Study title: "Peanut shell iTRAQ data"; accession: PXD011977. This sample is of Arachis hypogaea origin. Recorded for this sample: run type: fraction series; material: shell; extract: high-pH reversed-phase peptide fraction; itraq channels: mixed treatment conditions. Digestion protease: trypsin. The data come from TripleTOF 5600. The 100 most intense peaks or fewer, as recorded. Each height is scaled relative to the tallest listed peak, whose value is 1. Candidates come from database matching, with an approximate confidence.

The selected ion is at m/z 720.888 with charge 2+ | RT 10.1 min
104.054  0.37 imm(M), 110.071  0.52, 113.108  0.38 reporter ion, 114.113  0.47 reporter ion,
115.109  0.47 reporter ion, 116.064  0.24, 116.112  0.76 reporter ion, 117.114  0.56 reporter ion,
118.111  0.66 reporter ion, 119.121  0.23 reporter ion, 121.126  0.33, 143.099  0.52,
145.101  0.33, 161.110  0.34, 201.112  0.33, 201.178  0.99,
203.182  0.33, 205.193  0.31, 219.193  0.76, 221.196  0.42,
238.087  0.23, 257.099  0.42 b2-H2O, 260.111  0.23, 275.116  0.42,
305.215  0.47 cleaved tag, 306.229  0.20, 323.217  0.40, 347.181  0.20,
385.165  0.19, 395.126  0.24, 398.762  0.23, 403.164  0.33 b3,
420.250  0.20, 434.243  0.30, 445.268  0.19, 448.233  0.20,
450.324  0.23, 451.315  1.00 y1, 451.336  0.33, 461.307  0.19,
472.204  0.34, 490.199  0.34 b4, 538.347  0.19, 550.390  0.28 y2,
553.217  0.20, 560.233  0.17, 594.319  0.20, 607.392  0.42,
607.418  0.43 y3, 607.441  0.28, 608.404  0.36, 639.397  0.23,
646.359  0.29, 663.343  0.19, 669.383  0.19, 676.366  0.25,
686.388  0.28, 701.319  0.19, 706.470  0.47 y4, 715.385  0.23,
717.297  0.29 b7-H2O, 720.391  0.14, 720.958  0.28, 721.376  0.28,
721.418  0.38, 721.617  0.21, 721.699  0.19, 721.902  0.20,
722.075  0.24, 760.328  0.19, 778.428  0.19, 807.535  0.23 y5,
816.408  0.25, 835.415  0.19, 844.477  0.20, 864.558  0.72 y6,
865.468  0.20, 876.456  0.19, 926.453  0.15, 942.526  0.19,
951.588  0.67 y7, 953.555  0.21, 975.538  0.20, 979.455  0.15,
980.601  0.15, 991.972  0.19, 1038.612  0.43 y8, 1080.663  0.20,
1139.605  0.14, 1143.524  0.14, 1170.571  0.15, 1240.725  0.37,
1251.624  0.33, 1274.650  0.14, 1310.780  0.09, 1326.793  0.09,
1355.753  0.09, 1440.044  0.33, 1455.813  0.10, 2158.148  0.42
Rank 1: (+42.01)-TMQSSGTVGVK(+304.21)
Probability: 0.99
Modifications: acetylation on the N-terminus and an iTRAQ 8-plex tag on K11; Formula: C53[13C]7H105N16[15N]O21S; Share of listed intensity explained: 33%; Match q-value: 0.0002; Order not shown by the fragments: T1-Q3